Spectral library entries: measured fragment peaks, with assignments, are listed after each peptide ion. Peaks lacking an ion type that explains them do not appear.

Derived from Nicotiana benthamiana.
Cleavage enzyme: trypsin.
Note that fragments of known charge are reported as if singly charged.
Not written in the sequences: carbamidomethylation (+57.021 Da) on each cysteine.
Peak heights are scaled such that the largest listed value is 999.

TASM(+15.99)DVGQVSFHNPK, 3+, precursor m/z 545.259
```text
145.097 <999> [a2]
729.368 <613> [y6]
173.092 <488> [b2]
1013.516 <415> [y9]
828.437 <311> [y7]
101.071 <236> [immonium Q]
350.102 <236> [int SM(+15.99)D]
1227.613 <235> [y11]
244.166 <199> [y2]
358.208 <177> [y3]
642.336 <155> [y5]
1461.680 <149> [y13]
495.268 <146> [y4]
235.075 <146> [int SM(+15.99)]
129.102 <143> [y1-H2O]
1112.585 <120> [y10]
1397.682 <113> [y13-CH4SO]
187.108 <112> [int VS]
486.210 <109> [int SFHN]
186.087 <93> [int GQ]
147.113 <88> [y1]
252.109 <87> [int HN]
120.081 <83> [immonium F]
110.072 <71> [immonium H]
449.170 <54> [int SM(+15.99)DV]
215.103 <50> [int DV]
263.070 <50> [int M(+15.99)D]
996.492 <50> [y9-NH3]
788.324 <49> [b8-H2O]
362.138 <49> [int M(+15.99)DV]
806.336 <43> [b8]
1374.647 <41> [y12]
260.124 <41> [b3]
603.244 <35> [b6-H2O]
372.167 <34> [int SFH]
130.086 <34> [y1-NH3]
226.155 <33> [y2-H2O]
504.176 <33> [b5-H2O]
```
Confidence: confident, 99%

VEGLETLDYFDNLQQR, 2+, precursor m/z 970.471
```text
1198.549 <999> [y9]
1083.522 <648> [y8]
286.140 <572> [b3]
920.459 <545> [y7]
1412.681 <539> [y11]
1311.634 <430> [y10]
658.364 <363> [y5]
773.391 <339> [y6]
229.118 <291> [b2]
1541.723 <285> [y12]
371.229 <258> [a4]
431.236 <195> [y3]
201.123 <162> [a2]
303.177 <153> [y2]
300.155 <149> [int EGL]
175.119 <137> [y1]
399.224 <125> [b4]
611.303 <122> [b6-H2O]
429.198 <119> [int EGLE]
143.118 <118> [int GL-CO]
171.113 <116> [int GL]
544.320 <103> [y4]
120.081 <91> [immonium F]
243.134 <84> [int LE]
500.271 <77> [a5]
629.314 <73> [b6]
187.071 <67> [int EG]
528.267 <58> [b5]
282.144 <56> [int EGL-H2O]
1523.712 <56> [y12-H2O]
1181.522 <55> [y9-NH3]
102.055 <54> [immonium E]
724.388 <53> [b7-H2O]
136.076 <49> [immonium Y]
401.203 <49> [int GLET]
1711.827 <47> [y14]
```
Confidence: confident, 99%

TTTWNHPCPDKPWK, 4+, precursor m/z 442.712
```text
129.102 <999> [y1-H2O]
130.086 <717> [y1-NH3]
1027.503 <601> [y8]
175.108 <457> [a2]
770.420 <359> [y6]
430.245 <327> [y3]
147.113 <312> [y1]
110.072 <263> [immonium H]
1464.685 <247> [y11]
1278.605 <221> [y10]
203.103 <218> [b2]
159.092 <174> [immonium W]
558.340 <129> [y4]
185.092 <120> [b2-H2O]
438.188 <101> [int WNH]
1164.562 <96> [y9]
1447.660 <85> [y11-NH3]
341.182 <81> [int PDK]
```
Confidence: confident, 99%

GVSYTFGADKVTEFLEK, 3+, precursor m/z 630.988
```text
129.102 <999> [a2]
1734.858 <453> [y15]
1484.763 <298> [y13]
157.097 <287> [b2]
1236.648 <199> [y11]
1383.716 <198> [y12]
223.108 <172> [int SY-CO]
766.398 <114> [y6]
147.113 <108> [y1]
1647.827 <98> [y14]
136.076 <97> [immonium Y]
120.081 <85> [immonium F]
276.155 <82> [y2]
251.102 <79> [int SY]
1716.848 <78> [y15-H2O]
130.086 <76> [y1-NH3]
258.145 <74> [y2-H2O]
865.467 <73> [y7]
352.150 <64> [int SYT]
536.307 <59> [y4]
244.129 <58> [b3]
1108.588 <58> [y9]
993.561 <50> [y8]
389.239 <46> [y3]
334.139 <46> [int SYT-H2O]
173.128 <45> [int VT-CO]
221.128 <43> [int TF-CO]
226.118 <30> [b3-H2O]
1179.626 <29> [y10]
1466.753 <28> [y13-H2O]
665.351 <28> [y5]
306.145 <26> [int TFG]
201.123 <26> [int VT]
391.161 <25> [int FGAD]
249.123 <21> [int TF]
102.055 <19> [immonium E]
243.134 <18> [int LE]
```
Confidence: confident, 99%

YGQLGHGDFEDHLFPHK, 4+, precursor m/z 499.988
```text
136.076 <999> [immonium Y]
110.072 <283> [immonium H]
186.087 <148> [int GQ]
129.102 <148> [y1-H2O]
147.113 <134> [y1]
1833.868 <113> [y16]
381.224 <110> [y3]
130.086 <85> [y1-NH3]
120.081 <82> [immonium F]
1535.703 <79> [y13]
235.119 <70> [int PH]
1815.853 <69> [y16-H2O]
1648.787 <66> [y14]
1478.682 <65> [y12]
284.172 <59> [y2]
528.293 <59> [y4]
1341.625 <58> [y11]
1759.823 <57> [y15-NH3]
778.436 <54> [y6]
641.377 <50> [y5]
207.124 <49> [int PH-CO]
221.092 <48> [b2]
1517.692 <43> [y13-H2O]
101.071 <43> [immonium Q]
266.161 <41> [y2-H2O]
193.097 <39> [a2]
363.214 <39> [y3-H2O]
195.088 <38> [int GH]
1630.778 <31> [y14-H2O]
349.151 <27> [b3]
893.463 <27> [y7]
1323.612 <25> [y11-H2O]
1460.670 <21> [y12-H2O]
102.055 <21> [immonium E]
```
Confidence: confident, 99%